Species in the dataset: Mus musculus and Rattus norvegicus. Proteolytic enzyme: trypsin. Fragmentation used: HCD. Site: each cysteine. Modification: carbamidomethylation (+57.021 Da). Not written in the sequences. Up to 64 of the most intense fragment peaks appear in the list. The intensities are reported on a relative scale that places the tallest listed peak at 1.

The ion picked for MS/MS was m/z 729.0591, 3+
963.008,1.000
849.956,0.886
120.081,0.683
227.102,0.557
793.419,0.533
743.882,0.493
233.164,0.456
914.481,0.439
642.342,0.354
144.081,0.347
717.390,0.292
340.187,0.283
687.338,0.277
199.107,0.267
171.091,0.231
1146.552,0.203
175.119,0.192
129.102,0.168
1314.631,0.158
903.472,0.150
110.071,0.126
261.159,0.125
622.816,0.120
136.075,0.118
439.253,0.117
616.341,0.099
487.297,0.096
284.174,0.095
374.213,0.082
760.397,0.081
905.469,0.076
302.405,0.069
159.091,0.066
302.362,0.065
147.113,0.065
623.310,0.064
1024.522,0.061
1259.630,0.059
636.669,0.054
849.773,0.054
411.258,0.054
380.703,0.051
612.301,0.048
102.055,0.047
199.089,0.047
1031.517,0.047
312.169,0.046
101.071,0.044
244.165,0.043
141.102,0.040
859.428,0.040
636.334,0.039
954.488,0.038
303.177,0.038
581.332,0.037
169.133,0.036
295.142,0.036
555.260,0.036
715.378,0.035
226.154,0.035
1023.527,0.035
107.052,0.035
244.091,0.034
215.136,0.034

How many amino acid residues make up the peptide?
It contains 18 residues.

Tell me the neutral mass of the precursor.
First m/z − 1.00728, then × 3: 2184.155 Da.

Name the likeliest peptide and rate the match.
LFPELVLEQQLDRETQAR (high)

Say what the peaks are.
{"175.119": "y1", "374.213": "y3", "760.397": "y6", "380.703": "y6(2+)", "622.816": "y10(2+)", "687.338": "y11(2+)", "743.882": "y12(2+)", "793.419": "y13(2+)", "849.956": "y14(2+)", "914.481": "y15(2+)", "963.008": "y16(2+)", "642.342": "y16(3+)", "261.159": "b2", "905.469": "y15-H2O(2+)", "954.488": "y16-NH3(2+)", "233.164": "a2", "199.107": "internal PE-CO", "227.102": "internal PE", "340.187": "internal PEL", "439.253": "internal PELV", "101.071": "imm Q", "102.055": "imm E", "120.081": "imm F", "623.310": "y10(2+) iso1"}